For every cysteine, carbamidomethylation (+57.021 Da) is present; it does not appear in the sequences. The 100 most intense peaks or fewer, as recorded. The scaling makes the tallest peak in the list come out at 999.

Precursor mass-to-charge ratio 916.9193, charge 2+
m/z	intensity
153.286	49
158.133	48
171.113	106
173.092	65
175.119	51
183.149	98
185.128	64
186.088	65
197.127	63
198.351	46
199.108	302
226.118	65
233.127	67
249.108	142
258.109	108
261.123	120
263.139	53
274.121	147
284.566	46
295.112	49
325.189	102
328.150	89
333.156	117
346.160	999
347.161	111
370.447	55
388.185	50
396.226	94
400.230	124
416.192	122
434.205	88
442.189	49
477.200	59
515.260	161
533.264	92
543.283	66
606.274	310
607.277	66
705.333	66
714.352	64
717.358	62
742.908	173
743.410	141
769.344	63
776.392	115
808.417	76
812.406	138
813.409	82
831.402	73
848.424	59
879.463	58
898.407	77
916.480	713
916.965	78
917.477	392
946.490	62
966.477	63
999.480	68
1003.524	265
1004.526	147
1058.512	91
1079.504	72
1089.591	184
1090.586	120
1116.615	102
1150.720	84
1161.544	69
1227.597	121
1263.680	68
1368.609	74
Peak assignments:
b2 186.088
y2 249.108
y3-H2O 328.150
b3 333.156
y3 346.160
y3 isotope 347.161
b4-H2O 416.192
b4 434.205
internal TDYP 477.200
b5-H2O 515.260
b5 533.264
y5 606.274
y5 isotope 607.277
y6 769.344
b8-NH3 831.402
b8 848.424
Best candidate: NAFTVLAMTDYPYPTE (confidence 99%)
Elemental formula: C84H121N17O27S | Monoisotopic mass: 1831.8339 Da | Precursor error: -5.3 ppm | Share of listed intensity explained: 31% | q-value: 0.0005 | Measured neutral mass: 1831.824 Da

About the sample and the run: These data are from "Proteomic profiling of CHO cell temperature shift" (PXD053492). Species: Cricetulus griseus. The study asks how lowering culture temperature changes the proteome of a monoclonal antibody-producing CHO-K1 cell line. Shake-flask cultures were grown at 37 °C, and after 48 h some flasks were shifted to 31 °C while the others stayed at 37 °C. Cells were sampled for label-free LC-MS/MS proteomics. Proteolysis: trypsin. Measured on Orbitrap Eclipse (HCD).